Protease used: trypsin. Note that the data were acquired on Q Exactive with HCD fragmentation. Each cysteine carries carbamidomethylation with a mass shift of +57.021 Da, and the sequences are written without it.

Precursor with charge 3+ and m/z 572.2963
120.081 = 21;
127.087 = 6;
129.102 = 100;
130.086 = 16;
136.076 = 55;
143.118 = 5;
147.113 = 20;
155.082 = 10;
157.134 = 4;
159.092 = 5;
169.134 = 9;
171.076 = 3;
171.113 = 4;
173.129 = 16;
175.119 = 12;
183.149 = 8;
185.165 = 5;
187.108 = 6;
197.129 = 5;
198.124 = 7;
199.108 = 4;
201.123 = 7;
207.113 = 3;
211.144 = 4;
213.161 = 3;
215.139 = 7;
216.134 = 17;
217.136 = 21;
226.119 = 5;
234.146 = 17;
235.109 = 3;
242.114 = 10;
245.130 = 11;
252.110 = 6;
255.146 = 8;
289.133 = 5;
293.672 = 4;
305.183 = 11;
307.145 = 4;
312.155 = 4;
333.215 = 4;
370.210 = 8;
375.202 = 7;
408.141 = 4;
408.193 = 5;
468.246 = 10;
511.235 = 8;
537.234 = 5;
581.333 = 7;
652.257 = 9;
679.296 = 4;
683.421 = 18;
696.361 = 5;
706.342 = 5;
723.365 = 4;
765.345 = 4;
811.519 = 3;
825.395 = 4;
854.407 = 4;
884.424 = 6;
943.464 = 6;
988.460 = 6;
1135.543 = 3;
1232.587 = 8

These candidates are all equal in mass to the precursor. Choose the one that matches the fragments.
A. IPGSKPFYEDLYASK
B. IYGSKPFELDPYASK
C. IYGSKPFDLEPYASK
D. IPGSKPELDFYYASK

IPGSKPFYEDLYASK, listed as A.

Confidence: 0.99
Marked peaks:
mz,ion
147.113,y1
234.146,y2
305.183,y3
468.246,y4
581.333,y5
696.361,y6
825.395,y7
988.460,y8
1135.543,y9
1232.587,y10
211.144,b2
129.102,y1-H2O
130.086,y1-NH3
216.134,y2-H2O
183.149,a2
242.114,internal-PGS
370.210,internal-PGSK
408.141,internal-YED
408.193,internal-PFY
537.234,internal-PFYE
765.345,internal-PFYEDL
120.081,imm. F
136.076,imm. Y